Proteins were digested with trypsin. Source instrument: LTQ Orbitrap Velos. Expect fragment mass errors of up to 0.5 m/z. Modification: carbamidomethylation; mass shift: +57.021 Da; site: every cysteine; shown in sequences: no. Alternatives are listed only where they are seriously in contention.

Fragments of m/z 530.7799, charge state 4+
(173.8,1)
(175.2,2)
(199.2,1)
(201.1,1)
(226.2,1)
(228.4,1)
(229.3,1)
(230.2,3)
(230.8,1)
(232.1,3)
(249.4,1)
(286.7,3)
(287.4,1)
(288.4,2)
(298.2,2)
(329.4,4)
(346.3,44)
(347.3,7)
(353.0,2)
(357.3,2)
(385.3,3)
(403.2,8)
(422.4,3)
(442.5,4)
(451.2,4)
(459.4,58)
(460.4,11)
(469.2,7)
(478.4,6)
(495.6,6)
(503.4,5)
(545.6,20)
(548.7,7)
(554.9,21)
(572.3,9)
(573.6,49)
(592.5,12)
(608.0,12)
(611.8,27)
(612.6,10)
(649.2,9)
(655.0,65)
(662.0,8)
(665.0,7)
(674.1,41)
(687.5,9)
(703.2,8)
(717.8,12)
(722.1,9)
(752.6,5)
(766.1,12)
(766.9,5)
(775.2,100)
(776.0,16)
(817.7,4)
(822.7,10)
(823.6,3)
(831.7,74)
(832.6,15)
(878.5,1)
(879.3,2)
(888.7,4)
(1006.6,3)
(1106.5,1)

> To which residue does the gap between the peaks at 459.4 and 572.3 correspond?
The gap amounts to 112.9; the matching residue is leucine or isoleucine (L/I) at residue mass 113.1.

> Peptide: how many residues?
Number of residues: 19.

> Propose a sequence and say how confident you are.
TGEDFKTVQKEVADILNGR
Chance of being right: 0.99
Close rivals: none close

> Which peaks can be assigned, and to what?
232.1 [y2]; 346.3 [y3]; 459.4 [y4]; 230.2 [y4^2+]; 572.3 [y5]; 286.7 [y5^2+]; 687.5 [y6]; 722.1 [y13^2+]; 573.6 [y15^3+]; 611.8 [y16^3+]; 655.0 [y17^3+]; 674.1 [y18^3+]; 288.4 [b3]; 403.2 [b4]; 1006.6 [b9]; 717.8 [b13^2+]; 775.2 [b14^2+]; 831.7 [b15^2+]; 554.9 [b15^3+]; 592.5 [b16^3+]; 329.4 [y3-NH3]; 385.3 [b4-H2O]; 766.1 [b14-H2O^2+]; 822.7 [b15-H2O^2+]; 460.4 [y4 isotope]

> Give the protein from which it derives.
RNA exonuclease 4 (REXO4, A0A8V1AHV0), residues 327 to 345.

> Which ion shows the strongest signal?
The signal at m/z 775.2 corresponds to b14^2+, namely the first 14 residues (TGEDFKTVQKEVAD), charge 2+.